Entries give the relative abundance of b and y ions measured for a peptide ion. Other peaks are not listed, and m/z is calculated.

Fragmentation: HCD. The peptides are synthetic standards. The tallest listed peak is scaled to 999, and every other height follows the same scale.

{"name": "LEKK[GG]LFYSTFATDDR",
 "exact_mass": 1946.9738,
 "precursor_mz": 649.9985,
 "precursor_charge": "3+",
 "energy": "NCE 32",
 "MZ": [1335.622,1222.537,1075.469,1036.583,912.406,873.519,853.431,825.374,726.451,724.326,686.369,613.367,577.258,562.311,518.795,506.221,405.173,371.229,363.729,362.667,290.146,243.134,175.119],
 "intensity": [40,60,210,110,669,180,40,519,100,889,310,110,999,30,20,470,90,30,20,30,559,120,290],
 "annotation": ["y11","y10","y9","b7","y8","b6","y13++","y7","b5","y6","b10++","b4","y5","b8++","b7++","y4","y3","b3","b5++","y6++","y2","b2","y1"]}

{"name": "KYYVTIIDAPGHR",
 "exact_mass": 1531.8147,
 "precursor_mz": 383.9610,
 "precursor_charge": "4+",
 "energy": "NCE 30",
 "MZ": [768.429,765.400,655.345,652.316,611.329,554.297,537.289,466.252,455.229,439.746,383.204,369.199,328.176,326.662,312.178,292.166,269.148,255.805,233.630,175.119],
 "intensity": [40,160,160,759,30,240,669,999,230,20,120,320,10,100,80,50,200,10,729,300],
 "annotation": ["b6","y7","b5","y6","b11++","b4","y5","y4","b3","y8++","y7++","y3","b5++","y6++","y2","b2","y5++","y7+++","y4++","y1"]}

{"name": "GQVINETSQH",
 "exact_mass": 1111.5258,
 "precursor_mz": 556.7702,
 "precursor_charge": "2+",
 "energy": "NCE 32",
 "MZ": [927.453,828.385,715.301,601.258,472.215,371.167,285.156,284.135,186.087,156.077],
 "intensity": [210,579,549,130,260,170,450,100,999,190],
 "annotation": ["y8","y7","y6","y5","y4","y3","b3","y2","b2","y1"]}

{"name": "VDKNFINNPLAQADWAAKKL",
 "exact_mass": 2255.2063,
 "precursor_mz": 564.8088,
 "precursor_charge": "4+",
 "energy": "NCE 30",
 "MZ": [1311.742,1214.689,1101.605,1030.568,945.479,902.509,900.494,831.436,770.418,719.720,717.393,716.445,713.396,681.378,656.375,607.848,604.309,551.306,530.366,521.769,515.788,473.243,459.329,457.241,451.758,437.919,416.222,388.292,358.726,344.194,343.198,265.687,260.197,215.103,132.102,130.102],
 "intensity": [20,30,120,70,90,140,30,170,100,50,130,140,90,20,999,210,230,490,160,30,80,120,160,80,50,400,60,100,150,10,20,20,230,100,180,30],
 "annotation": ["y12","y11","y10","y9","b8","y8","y16++","b7","y14++","y19+++","b6","y6","y13++","y18+++","y12++","y11++","b5","y10++","y5","b9++","y9++","b8++","y4","b4","y8++","y12+++","b7++","y3","y6++","y9+++","b3","y5++","y2","b2","y1","y3+++"]}

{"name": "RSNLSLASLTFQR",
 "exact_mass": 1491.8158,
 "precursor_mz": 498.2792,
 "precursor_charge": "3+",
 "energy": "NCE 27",
 "MZ": [1043.584,942.537,935.531,829.453,822.447,751.410,742.421,671.383,664.378,558.299,551.294,522.296,471.267,450.246,415.230,411.727,376.208,371.714,358.183,336.195,332.692,303.178,279.653,276.150,175.119],
 "intensity": [10,50,50,230,310,589,310,619,280,460,999,70,150,370,80,20,20,100,70,60,50,90,90,40,70],
 "annotation": ["b10","b9","y8","b8","y7","y6","b7","b6","y5","b5","y4","b10++","b4","y3","b8++","y7++","y6++","b7++","b3","b6++","y5++","y2","b5++","y4++","y1"]}

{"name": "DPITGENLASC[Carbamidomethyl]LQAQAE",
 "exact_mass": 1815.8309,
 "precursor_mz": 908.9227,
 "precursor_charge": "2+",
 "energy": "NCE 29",
 "MZ": [1271.594,1158.510,998.479,911.447,840.410,727.326,613.283,546.252,484.240,427.219,418.193,347.156,326.171,219.098,213.087,148.060],
 "intensity": [208,375,333,999,624,250,333,250,83,333,250,250,250,416,166,708],
 "annotation": ["b12","b11","b10","b9","b8","b7","b6","y5","b5","b4","y4","y3","b3","y2","b2","y1"]}